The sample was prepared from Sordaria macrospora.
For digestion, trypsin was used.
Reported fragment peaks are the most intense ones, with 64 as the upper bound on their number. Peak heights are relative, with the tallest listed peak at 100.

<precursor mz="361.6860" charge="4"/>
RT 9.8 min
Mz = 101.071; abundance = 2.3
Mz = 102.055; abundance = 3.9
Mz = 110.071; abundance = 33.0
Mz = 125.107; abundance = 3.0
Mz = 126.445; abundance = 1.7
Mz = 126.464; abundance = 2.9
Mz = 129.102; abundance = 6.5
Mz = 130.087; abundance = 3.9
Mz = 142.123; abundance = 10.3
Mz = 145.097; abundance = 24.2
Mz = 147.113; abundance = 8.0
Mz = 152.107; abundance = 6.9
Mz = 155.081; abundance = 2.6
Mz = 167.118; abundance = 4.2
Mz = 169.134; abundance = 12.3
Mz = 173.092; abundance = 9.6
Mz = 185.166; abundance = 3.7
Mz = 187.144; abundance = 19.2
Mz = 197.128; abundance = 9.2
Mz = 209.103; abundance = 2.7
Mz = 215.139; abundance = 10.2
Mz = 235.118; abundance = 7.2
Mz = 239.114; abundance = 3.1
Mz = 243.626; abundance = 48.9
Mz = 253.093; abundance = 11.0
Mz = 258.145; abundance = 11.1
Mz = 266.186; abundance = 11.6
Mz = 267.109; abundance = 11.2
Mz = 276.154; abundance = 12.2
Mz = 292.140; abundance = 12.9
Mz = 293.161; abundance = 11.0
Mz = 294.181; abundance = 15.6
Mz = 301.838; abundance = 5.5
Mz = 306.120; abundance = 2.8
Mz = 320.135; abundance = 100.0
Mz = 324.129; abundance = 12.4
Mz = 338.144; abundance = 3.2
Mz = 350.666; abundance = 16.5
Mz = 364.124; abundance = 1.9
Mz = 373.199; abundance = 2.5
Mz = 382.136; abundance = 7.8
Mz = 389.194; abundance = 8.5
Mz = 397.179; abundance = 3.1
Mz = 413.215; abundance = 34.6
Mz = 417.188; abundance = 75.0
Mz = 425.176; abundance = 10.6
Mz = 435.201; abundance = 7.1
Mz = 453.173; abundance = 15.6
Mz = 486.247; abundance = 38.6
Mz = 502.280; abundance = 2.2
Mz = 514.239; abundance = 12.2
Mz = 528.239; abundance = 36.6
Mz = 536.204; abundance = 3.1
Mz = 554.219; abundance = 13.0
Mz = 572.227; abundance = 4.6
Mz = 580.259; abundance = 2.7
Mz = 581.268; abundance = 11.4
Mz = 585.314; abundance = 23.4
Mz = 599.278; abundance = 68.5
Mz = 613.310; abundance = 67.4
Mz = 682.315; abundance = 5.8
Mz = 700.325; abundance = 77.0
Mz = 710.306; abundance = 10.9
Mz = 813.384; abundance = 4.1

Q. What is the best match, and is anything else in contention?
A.
* EAHPPVLTADHEK (very high, 99%)

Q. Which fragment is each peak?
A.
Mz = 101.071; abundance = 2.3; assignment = unassigned
Mz = 102.055; abundance = 3.9; assignment = a1
Mz = 110.071; abundance = 33.0; assignment = imm H
Mz = 125.107; abundance = 3.0; assignment = unassigned
Mz = 126.445; abundance = 1.7; assignment = unassigned
Mz = 126.464; abundance = 2.9; assignment = unassigned
Mz = 129.102; abundance = 6.5; assignment = y1-H2O
Mz = 130.087; abundance = 3.9; assignment = y1-NH3
Mz = 142.123; abundance = 10.3; assignment = unassigned
Mz = 145.097; abundance = 24.2; assignment = unassigned
Mz = 147.113; abundance = 8.0; assignment = y1
Mz = 152.107; abundance = 6.9; assignment = unassigned
Mz = 155.081; abundance = 2.6; assignment = unassigned
Mz = 167.118; abundance = 4.2; assignment = unassigned
Mz = 169.134; abundance = 12.3; assignment = int PV-CO
Mz = 173.092; abundance = 9.6; assignment = a2
Mz = 185.166; abundance = 3.7; assignment = unassigned
Mz = 187.144; abundance = 19.2; assignment = int LT-CO
Mz = 197.128; abundance = 9.2; assignment = int PV
Mz = 209.103; abundance = 2.7; assignment = int AH
Mz = 215.139; abundance = 10.2; assignment = int LT
Mz = 235.118; abundance = 7.2; assignment = int HP
Mz = 239.114; abundance = 3.1; assignment = int HE-CO
Mz = 243.626; abundance = 48.9; assignment = unassigned
Mz = 253.093; abundance = 11.0; assignment = int DH
Mz = 258.145; abundance = 11.1; assignment = y2-H2O
Mz = 266.186; abundance = 11.6; assignment = unassigned
Mz = 267.109; abundance = 11.2; assignment = int HE
Mz = 276.154; abundance = 12.2; assignment = y2
Mz = 292.140; abundance = 12.9; assignment = unassigned
Mz = 293.161; abundance = 11.0; assignment = unassigned
Mz = 294.181; abundance = 15.6; assignment = int PPV
Mz = 301.838; abundance = 5.5; assignment = unassigned
Mz = 306.120; abundance = 2.8; assignment = unassigned
Mz = 320.135; abundance = 100.0; assignment = b3-H2O
Mz = 324.129; abundance = 12.4; assignment = int ADH
Mz = 338.144; abundance = 3.2; assignment = b3
Mz = 350.666; abundance = 16.5; assignment = y6 2+
Mz = 364.124; abundance = 1.9; assignment = int DHE-H2O
Mz = 373.199; abundance = 2.5; assignment = unassigned
Mz = 382.136; abundance = 7.8; assignment = int DHE
Mz = 389.194; abundance = 8.5; assignment = unassigned
Mz = 397.179; abundance = 3.1; assignment = unassigned
Mz = 413.215; abundance = 34.6; assignment = y3
Mz = 417.188; abundance = 75.0; assignment = b4-H2O
Mz = 425.176; abundance = 10.6; assignment = int TADH
Mz = 435.201; abundance = 7.1; assignment = b4
Mz = 453.173; abundance = 15.6; assignment = int ADHE
Mz = 486.247; abundance = 38.6; assignment = unassigned
Mz = 502.280; abundance = 2.2; assignment = unassigned
Mz = 514.239; abundance = 12.2; assignment = b5-H2O
Mz = 528.239; abundance = 36.6; assignment = y4
Mz = 536.204; abundance = 3.1; assignment = unassigned
Mz = 554.219; abundance = 13.0; assignment = unassigned
Mz = 572.227; abundance = 4.6; assignment = unassigned
Mz = 580.259; abundance = 2.7; assignment = unassigned
Mz = 581.268; abundance = 11.4; assignment = y5-H2O
Mz = 585.314; abundance = 23.4; assignment = unassigned
Mz = 599.278; abundance = 68.5; assignment = y5
Mz = 613.310; abundance = 67.4; assignment = b6-H2O
Mz = 682.315; abundance = 5.8; assignment = y6-H2O
Mz = 700.325; abundance = 77.0; assignment = y6
Mz = 710.306; abundance = 10.9; assignment = unassigned
Mz = 813.384; abundance = 4.1; assignment = unassigned

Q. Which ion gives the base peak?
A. The peak at m/z 320.135 belongs to b3-H2O, i.e. the first 3 residues (EAH), charge 1+ after loss of water.

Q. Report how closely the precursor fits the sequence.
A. The theoretical m/z is 361.6861, which gives an error of -0.3 ppm.